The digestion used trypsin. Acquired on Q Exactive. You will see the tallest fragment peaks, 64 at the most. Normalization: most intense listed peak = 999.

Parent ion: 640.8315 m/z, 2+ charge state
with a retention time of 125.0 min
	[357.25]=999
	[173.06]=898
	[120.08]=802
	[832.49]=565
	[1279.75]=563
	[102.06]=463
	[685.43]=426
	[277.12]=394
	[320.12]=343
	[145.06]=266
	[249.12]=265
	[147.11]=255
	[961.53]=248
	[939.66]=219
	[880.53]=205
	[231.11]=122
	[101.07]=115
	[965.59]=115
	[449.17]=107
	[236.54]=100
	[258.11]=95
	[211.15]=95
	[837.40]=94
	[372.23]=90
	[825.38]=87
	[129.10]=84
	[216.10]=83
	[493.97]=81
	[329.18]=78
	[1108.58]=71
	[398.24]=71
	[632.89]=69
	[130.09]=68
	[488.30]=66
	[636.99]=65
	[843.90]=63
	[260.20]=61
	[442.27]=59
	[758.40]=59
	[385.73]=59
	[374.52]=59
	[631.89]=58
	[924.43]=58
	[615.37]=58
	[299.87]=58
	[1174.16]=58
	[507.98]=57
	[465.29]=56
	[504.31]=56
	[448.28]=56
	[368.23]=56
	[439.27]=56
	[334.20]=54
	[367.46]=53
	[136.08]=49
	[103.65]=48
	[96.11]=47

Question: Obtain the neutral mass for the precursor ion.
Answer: Neutral mass = 2 × (m/z − 1.00728) = 1279.648 Da.

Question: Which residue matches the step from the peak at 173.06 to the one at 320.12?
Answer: The spacing of 147.06 matches phenylalanine (F), whose residue mass is 147.07.

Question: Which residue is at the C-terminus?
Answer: Lysine [K].

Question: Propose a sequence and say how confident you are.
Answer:
1. [Carbamyl]-EFEFSQLPLK - 0.90

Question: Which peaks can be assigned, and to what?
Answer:
mz,ion
147.11,y1
260.20,y2
357.25,y3
685.43,y6
832.49,y7
173.06,b1
320.12,b2
449.17,b3
129.10,y1-H2O
130.09,y1-NH3
145.06,a1
211.15,int(LP)
216.10,int(SQ)
249.12,int(FE-CO)
277.12,int(FE)
329.18,int(SQL)
101.07,imm Q
102.06,imm E
120.08,imm F